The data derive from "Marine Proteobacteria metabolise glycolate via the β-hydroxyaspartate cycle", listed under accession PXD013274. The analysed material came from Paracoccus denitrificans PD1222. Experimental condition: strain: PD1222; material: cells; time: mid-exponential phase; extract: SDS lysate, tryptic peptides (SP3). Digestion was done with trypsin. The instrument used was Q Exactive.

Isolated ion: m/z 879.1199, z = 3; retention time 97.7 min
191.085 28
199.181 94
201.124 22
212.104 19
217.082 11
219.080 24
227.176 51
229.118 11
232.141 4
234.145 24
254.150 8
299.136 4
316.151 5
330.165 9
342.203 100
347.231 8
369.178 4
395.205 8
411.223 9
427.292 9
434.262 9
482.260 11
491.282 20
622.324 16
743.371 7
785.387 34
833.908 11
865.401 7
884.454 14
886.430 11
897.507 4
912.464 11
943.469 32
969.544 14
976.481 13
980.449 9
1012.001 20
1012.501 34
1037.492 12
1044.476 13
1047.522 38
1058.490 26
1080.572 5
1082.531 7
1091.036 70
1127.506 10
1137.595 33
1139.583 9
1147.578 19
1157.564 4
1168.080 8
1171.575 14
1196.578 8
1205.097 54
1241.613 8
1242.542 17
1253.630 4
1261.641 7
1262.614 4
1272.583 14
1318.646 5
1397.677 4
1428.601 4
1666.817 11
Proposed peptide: LLDLSAAERPGPYDGPVVYMGSLSK 99%
Mods: none
Molecular formula: C118H187N29O37S
Precursor error: +0.6 ppm
Explained intensity: 67%
Bond coverage: 17 of 24
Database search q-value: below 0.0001
Protein match: Putative transcriptional regulator, GntR family (Pden_4380, A1BAA0)
Neutral mass: 2634.338 Da
What each peak is: {"a2": 199.18, "LS internal": 201.12, "b2": 227.18, "LD internal": 229.12, "y2": 234.15, "GPV internal": 254.15, "DLS internal": 316.15, "b3": 342.20, "y3": 347.23, "DGPV internal": 369.18, "y4": 434.26, "y5": 491.28, "y6": 622.32, "y7": 785.39, "y16++": 833.91, "y8": 884.45, "b9": 969.54, "y18++": 976.48, "y19++": 1012.00, "y19++ isotope": 1012.50, "y20++": 1047.52, "y10": 1080.57, "y21-NH3++": 1082.53, "y21++": 1091.04, "y11": 1137.60, "y22++": 1147.58, "y23-NH3++": 1196.58, "y23++": 1205.10, "y24++": 1261.64, "y13-H2O": 1397.68, "y16": 1666.82}
Probably co-isolated: TDLWDFDANFEGAEK/2 at m/z 879.39, with b2 217.08, b3 330.17, y8 865.40, y10 1127.51, y12 1428.60